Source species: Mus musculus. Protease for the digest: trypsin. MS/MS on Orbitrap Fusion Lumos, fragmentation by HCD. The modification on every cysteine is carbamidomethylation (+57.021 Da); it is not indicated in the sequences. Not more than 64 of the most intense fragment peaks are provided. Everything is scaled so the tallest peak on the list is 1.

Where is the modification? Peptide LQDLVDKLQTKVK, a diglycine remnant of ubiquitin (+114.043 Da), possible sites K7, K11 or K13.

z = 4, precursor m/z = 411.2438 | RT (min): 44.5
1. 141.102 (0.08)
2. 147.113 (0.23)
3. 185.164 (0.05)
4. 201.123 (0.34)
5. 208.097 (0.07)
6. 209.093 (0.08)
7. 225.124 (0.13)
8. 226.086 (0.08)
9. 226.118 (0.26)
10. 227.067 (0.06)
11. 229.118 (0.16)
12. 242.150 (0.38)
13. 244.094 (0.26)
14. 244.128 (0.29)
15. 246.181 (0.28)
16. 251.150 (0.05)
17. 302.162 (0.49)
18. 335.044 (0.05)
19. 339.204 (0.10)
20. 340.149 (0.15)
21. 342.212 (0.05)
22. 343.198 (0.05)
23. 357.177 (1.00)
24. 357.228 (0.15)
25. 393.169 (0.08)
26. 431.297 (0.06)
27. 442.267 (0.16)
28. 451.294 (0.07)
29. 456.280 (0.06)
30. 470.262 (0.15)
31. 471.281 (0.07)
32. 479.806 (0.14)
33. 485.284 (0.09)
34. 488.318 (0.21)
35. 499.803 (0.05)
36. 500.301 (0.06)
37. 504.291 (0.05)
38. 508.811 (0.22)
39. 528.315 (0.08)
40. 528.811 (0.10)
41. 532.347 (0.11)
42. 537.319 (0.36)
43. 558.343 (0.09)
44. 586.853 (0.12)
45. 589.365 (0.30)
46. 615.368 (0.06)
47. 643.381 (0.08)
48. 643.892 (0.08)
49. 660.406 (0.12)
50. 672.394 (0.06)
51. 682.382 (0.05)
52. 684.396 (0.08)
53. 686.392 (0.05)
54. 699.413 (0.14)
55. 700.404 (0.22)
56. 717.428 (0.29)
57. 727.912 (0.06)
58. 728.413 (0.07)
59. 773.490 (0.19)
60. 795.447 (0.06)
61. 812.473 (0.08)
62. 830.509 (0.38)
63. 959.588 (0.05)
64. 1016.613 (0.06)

y1 at 147.113 and y2 at 246.181 can be matched with the modification on K11, but not with it on K13. A modification at K11 accounts for y4 at 589.365, y5 at 717.428 and y6 at 830.509, whereas one at K7 does not. LQDLVDKLQTK[GG]VK, with K11 as the site.

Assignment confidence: very high
Assigned peaks: 147.113 -> y1 +K, 246.181 -> y2 +V, 488.318 -> y3 +K[GG], 589.365 -> y4 +T, 717.428 -> y5 +Q, 830.509 -> y6 +L, 479.806 -> y7^2 +K, 537.319 -> y8^2 +D, 586.853 -> y9^2 +V, 242.150 -> b2 +LQ, 357.177 -> b3 +D, 470.262 -> b4 +L, 699.413 -> y5-H2O, 700.404 -> y5-NH3, 528.315 -> y8-H2O^2, 528.811 -> y8-NH3^2, 225.124 -> b2-NH3, 340.149 -> b3-NH3, 442.267 -> a4, 201.123 -> int DL-CO, 229.118 -> int DL, 244.094 -> int QD, 244.128 -> int DK, 342.212 -> int K[GG]V, 343.198 -> int VDK, 456.280 -> int LVDK